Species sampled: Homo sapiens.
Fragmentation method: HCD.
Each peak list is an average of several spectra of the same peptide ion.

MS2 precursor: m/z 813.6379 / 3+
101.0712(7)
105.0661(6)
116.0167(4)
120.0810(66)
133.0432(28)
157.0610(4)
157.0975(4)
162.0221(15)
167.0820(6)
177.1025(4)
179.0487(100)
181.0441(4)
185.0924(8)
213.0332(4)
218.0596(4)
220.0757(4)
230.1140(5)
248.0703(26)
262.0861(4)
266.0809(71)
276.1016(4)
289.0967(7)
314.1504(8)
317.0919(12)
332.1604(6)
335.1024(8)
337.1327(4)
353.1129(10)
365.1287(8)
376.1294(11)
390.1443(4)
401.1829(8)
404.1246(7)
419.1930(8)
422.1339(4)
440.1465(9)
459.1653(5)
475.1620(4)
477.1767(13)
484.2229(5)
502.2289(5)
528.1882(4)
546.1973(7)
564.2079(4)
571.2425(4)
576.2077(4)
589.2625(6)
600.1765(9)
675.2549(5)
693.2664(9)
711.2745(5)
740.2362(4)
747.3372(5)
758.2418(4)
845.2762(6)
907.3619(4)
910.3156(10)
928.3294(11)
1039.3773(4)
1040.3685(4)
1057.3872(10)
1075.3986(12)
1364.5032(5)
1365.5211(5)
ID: SC(+57.02)QTSFC(+57.02)GFPSFSTSGTC(+57.02)SSSC(+57.02)
P(correct): 0.99
Other candidates: none found
PTMs: carbamidomethylation on C2, carbamidomethylation on C7, carbamidomethylation on C18 and carbamidomethylation on C22 | Bond coverage: 14 of 21 | Species: Homo sapiens | Order not fixed by the main ion series: S1-C2, C7-G8, P10-T14, G16-T17
Identified fragments:
imm. Q: 101.0712
imm. F: 120.0810
imm. C(cam): 133.0432
int(PS-CO): 157.0975
int(PS-H2O): 167.0820
y1: 179.0487
int(PS): 185.0924
int(C(+57.02)G): 218.0596
a2: 220.0757
int(QT): 230.1140
b2: 248.0703
int(TC(+57.02)): 262.0861
y2: 266.0809
int(C(+57.02)Q): 289.0967
int(FPS-H2O): 314.1504
int(FPS): 332.1604
y3-H2O: 335.1024
y3: 353.1129
int(FC(+57.02)G): 365.1287
b3: 376.1294
int(C(+57.02)QT): 390.1443
int(PSFS): 419.1930
y4-H2O: 422.1339
y4: 440.1465
b4-H2O: 459.1653
b4: 477.1767
b5-H2O: 546.1973
b5: 564.2079
y5: 600.1765
b6-H2O: 693.2664
b6: 711.2745
y7-H2O: 740.2362
y7: 758.2418
y8: 845.2762
b8-H2O: 910.3156
b8: 928.3294
b9-H2O: 1057.3872
b9: 1075.3986
y13: 1364.5032
y13 isotope: 1365.5211